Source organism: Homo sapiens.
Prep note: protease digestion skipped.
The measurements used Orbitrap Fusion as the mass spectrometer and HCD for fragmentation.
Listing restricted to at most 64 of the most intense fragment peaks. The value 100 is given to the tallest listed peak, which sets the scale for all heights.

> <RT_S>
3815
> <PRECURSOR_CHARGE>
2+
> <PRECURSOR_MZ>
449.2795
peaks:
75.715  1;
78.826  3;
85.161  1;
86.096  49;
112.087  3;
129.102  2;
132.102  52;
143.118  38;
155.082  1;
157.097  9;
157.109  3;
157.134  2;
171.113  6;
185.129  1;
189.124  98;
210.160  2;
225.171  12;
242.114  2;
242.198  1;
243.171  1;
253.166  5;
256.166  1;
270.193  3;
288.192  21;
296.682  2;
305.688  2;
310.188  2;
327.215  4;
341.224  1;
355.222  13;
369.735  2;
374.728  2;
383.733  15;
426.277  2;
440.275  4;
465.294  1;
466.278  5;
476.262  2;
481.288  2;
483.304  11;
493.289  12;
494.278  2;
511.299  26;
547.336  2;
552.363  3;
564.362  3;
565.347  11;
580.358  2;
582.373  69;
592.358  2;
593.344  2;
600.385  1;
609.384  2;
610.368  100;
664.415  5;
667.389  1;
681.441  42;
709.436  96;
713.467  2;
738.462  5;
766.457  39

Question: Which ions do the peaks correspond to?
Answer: 86.096: L/I immonium | 112.087: R-NH3 immonium | 129.102: int(VG-CO) | 132.102: y1 | 155.082: int(GP) | 157.097: int(VG) | 171.113: y2-H2O | 189.124: y2 | 242.114: int(GPS) | 242.198: a2 | 253.166: b2-NH3 | 256.166: int(VVG) | 270.193: b2 | 288.192: y3 | 296.682: b6-H2O++ | 305.688: b6++ | 310.188: b3-NH3 | 327.215: b3 | 355.222: b7++ | 374.728: b8-H2O++ | 383.733: b8++ | 440.275: precursor-H2O++ | 483.304: a5 | 493.289: b5-H2O | 494.278: b5-NH3 | 511.299: b5 | 582.373: a6 | 592.358: b6-H2O | 593.344: b6-NH3 | 610.368: b6 | 681.441: a7 | 709.436: b7 | 738.462: a8 | 766.457: b8

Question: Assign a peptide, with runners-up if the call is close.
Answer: RLGPSVVGL
Match confidence: 0.99